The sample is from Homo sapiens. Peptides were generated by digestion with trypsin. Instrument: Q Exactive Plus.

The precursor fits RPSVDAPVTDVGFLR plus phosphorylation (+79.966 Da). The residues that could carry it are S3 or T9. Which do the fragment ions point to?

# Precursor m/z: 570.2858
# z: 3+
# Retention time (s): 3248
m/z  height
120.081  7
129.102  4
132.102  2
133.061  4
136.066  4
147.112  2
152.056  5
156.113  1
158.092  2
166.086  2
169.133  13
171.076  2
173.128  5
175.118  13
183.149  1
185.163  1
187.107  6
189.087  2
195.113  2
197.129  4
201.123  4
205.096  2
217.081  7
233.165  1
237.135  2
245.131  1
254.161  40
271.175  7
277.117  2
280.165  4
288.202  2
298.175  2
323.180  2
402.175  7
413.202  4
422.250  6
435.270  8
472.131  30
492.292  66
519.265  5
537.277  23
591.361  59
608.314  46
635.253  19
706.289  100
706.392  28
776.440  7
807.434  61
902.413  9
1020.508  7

So it is S3: RPS[Phospho]VDAPVTDVGFLR. Ion(s) b5 at 635.253, b6 at 706.289 and y7 at 807.434: match for S3, no match for T9.

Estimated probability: 0.99
Annotation: 120.081 is immonium F, 158.092 is y1-17, 169.133 is int. PV-28, 173.128 is int. VT-28, 175.118 is y1, 189.087 is int. TD-28, 197.129 is int. PV, 201.123 is int. VT, 205.096 is int. GF, 217.081 is int. TD, 237.135 is b2-17, 254.161 is b2, 271.175 is y2-17, 280.165 is int. PVT-18, 288.202 is y2, 298.175 is int. PVT, 323.180 is b3-98, 402.175 is b7^2+, 413.202 is int. PVTD, 422.250 is b4-98, 435.270 is y3, 492.292 is y4, 537.277 is b5-98, 591.361 is y5, 608.314 is b6-98, 635.253 is b5, 706.289 is b6, 706.392 is y6, 807.434 is y7, 902.413 is b8, 1020.508 is b10-98